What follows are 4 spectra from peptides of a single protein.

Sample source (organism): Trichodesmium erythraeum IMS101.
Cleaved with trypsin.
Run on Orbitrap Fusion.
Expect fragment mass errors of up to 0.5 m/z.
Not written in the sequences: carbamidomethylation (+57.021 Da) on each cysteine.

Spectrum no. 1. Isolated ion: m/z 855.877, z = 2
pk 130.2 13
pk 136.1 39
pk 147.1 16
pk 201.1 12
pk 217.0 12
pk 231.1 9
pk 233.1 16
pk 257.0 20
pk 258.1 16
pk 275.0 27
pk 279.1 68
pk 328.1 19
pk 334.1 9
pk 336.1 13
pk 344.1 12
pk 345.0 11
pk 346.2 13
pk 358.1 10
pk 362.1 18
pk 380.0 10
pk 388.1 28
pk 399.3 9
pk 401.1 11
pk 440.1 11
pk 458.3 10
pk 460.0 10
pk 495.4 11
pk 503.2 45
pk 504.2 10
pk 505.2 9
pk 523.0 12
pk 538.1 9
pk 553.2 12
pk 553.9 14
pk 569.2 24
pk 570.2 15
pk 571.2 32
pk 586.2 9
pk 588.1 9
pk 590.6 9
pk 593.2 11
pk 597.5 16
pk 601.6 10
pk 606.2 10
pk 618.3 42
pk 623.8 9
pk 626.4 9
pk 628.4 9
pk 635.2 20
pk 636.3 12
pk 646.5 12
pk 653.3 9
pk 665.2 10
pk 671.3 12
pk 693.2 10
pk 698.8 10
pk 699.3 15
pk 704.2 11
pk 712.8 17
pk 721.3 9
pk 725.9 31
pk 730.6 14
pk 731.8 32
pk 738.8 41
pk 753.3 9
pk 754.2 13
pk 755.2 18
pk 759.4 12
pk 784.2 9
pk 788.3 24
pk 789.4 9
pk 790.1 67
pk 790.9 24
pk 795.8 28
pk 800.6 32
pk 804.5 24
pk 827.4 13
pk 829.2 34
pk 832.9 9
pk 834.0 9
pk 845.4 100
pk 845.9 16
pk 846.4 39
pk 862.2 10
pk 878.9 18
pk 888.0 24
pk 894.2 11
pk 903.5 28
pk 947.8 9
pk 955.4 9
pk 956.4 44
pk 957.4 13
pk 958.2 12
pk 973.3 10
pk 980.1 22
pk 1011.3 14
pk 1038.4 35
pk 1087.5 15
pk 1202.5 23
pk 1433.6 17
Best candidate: YDTEDNQGGLDDLQK, 99%
Peak annotations:
y1+ 147.1
y2+ 275.0
y3+ 388.1
y4+ 503.2
y5+ 618.3
y7+ 788.3
y8+ 845.4
y9+ 973.3
y10+ 1087.5
y11+ 1202.5
b2+ 279.1
b3+ 380.0
y9-H2O+ 955.4
y9-NH3+ 956.4
b3-H2O+ 362.1
b5-H2O+ 606.2
y4+ isotope 504.2
y7+ isotope 789.4
y9-NH3+ isotope 957.4

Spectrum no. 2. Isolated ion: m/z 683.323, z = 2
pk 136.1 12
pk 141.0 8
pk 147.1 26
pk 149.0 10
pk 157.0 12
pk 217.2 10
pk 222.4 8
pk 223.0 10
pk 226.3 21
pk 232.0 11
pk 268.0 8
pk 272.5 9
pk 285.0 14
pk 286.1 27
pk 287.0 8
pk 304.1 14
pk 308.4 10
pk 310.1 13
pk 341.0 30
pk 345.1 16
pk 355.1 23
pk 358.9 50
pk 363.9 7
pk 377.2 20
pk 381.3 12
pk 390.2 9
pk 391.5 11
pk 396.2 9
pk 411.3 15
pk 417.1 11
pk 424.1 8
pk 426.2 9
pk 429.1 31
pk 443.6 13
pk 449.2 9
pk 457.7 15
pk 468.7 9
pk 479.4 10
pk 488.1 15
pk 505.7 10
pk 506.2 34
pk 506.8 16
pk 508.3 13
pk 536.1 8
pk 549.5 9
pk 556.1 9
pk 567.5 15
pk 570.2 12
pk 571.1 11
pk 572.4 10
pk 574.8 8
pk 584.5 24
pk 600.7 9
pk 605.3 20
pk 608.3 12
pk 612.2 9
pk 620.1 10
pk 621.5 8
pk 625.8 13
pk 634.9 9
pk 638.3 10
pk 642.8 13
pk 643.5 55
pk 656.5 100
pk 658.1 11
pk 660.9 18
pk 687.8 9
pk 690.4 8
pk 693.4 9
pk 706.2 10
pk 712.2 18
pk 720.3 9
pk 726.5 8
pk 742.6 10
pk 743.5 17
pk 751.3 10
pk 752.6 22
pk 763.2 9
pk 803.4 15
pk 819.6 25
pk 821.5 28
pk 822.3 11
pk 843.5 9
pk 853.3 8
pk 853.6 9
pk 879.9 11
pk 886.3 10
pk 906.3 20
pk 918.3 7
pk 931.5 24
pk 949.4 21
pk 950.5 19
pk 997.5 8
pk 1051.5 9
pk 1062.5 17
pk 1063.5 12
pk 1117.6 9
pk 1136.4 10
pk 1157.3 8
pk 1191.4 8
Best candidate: SSEIQTDVETEK, 99%
Peak annotations:
y3+ 377.2
y4+ 506.2
y5+ 605.3
y6+ 720.3
y7+ 821.5
y7++ 411.3
y8+ 949.4
y9+ 1062.5
b3+ 304.1
b4+ 417.1
y8-H2O+ 931.5
b2-H2O+ 157.0
b3-H2O+ 286.1
y1+ or a2+ 147.1
y7+ isotope 822.3
y9+ isotope 1063.5

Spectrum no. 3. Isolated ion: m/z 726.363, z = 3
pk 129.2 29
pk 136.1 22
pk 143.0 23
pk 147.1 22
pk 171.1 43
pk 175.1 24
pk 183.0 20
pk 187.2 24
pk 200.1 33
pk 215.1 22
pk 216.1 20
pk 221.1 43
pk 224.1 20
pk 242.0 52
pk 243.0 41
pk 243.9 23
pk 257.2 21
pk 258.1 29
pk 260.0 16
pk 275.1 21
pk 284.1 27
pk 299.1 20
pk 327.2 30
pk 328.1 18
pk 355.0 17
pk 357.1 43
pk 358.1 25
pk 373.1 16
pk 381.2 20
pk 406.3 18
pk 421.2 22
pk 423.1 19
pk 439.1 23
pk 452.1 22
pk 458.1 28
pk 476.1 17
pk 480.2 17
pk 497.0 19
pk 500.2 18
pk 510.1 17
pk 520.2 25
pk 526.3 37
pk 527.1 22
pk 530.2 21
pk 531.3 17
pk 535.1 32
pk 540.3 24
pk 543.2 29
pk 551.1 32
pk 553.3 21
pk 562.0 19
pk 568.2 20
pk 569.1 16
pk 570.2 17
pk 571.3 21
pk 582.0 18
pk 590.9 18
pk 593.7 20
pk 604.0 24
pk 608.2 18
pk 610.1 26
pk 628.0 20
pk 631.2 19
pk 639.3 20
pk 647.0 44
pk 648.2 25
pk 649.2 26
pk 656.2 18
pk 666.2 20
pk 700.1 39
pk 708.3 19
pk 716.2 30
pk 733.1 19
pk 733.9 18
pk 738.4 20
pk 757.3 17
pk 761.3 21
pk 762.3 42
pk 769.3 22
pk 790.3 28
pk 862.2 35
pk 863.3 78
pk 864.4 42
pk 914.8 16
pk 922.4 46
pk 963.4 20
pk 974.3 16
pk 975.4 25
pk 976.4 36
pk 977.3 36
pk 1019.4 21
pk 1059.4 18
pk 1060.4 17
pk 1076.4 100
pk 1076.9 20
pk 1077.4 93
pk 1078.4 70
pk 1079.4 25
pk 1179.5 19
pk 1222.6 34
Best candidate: VALEENLTQTSQTNIEMQK, 99%
Peak annotations:
y1+ 147.1
y2+ 275.1
y3+ 406.3
y4+ 535.1
y5+ 648.2
y6+ 762.3
y7+ 863.3
y10+ 1179.5
y13++ 761.3
b2+ 171.1
b3+ 284.1
b6+ 656.2
b7+ 769.3
b11++ 593.7
b13++ 708.3
y2-NH3+ 258.1
y5-NH3+ 631.2
a2+ 143.0
y7+ isotope 864.4

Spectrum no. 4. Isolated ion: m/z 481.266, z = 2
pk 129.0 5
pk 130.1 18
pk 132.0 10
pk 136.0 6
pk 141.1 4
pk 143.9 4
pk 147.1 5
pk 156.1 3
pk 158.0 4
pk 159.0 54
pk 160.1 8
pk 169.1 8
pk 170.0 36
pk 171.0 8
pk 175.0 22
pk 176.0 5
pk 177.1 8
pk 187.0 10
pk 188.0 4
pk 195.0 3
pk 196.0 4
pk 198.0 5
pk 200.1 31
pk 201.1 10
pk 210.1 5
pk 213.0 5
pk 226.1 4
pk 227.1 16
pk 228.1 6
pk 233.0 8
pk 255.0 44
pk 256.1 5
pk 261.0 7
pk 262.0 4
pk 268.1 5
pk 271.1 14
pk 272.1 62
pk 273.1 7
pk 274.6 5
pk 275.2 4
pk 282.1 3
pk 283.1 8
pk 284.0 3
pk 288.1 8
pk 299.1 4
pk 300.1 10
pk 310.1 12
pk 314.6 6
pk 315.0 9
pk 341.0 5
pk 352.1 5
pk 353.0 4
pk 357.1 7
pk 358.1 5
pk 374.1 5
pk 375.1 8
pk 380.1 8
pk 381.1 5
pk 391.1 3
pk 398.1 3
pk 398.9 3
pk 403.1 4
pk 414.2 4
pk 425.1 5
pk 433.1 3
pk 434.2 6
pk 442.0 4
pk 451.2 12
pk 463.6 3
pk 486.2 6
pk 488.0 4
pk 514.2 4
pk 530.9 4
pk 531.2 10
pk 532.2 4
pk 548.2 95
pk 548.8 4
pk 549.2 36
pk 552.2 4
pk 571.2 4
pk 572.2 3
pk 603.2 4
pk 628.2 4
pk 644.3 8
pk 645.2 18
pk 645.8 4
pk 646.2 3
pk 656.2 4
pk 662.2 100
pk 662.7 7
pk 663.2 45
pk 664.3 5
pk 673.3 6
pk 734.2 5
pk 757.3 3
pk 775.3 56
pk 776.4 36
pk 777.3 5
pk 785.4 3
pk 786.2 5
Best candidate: WLNPYLR, 99%
Peak annotations:
y1+ 175.0
y2+ 288.1
y3+ 451.2
y4+ 548.2
y5+ 662.2
y6+ 775.3
b2+ 300.1
b3+ 414.2
y1-NH3+ 158.0
y2-NH3+ 271.1
y3-NH3+ 434.2
y4-NH3+ 531.2
y5-NH3+ 645.2
b2-H2O+ 282.1
b2-NH3+ 283.1
b5-H2O+ 656.2
a2+ 272.1
Imm-Y 136.0
y4-NH3+ isotope 532.2
y6+ isotope 776.4

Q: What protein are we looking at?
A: Tetratricopeptide TPR_2 (Tery_3314, Q10ZA6).

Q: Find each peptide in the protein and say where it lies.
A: VALEENLTQTSQTNIEMQK (190-208), WLNPYLR (274-280), SSEIQTDVETEK (302-313), YDTEDNQGGLDDLQK (1200-1214).

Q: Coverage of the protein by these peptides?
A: 53 of 1240 amino acid residues (4%).